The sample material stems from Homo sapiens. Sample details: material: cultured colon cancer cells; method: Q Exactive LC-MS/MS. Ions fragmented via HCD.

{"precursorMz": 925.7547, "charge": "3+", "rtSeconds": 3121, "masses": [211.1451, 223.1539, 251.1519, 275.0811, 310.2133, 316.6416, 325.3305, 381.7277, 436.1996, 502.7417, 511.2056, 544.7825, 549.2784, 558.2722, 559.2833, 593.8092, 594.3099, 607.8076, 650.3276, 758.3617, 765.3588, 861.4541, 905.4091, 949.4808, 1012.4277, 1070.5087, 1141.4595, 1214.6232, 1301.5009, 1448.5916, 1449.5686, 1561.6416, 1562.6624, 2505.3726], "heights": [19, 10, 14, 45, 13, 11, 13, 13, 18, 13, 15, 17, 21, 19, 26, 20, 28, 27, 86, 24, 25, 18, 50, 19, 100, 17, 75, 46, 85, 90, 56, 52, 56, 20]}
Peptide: C[Carbamidomethyl]NVHKHEPLVLFC[Carbamidomethyl]ESC[Carbamidomethyl]DTLTC[Carbamidomethyl]R, 99%
Explained intensity: 62%; Organism: Homo sapiens; Residues whose order the peaks leave open: C1-N2, V3-H4, K5-E7, P8-L9, L11-F12, S15-C16, T20-R22
Peaks accounted for: 211.1451: int PL, 275.0811: b2, 310.2133: int PLV, 436.1996: y3, 511.2056: b4, 549.2784: y4, 558.2722: b9 2+, 607.8076: b10 2+, 650.3276: y5, 758.3617: b6-H2O, 765.3588: y6, 905.4091: b7, 1012.4277: y8, 1141.4595: y9, 1214.6232: b10, 1301.5009: y10, 1561.6416: y12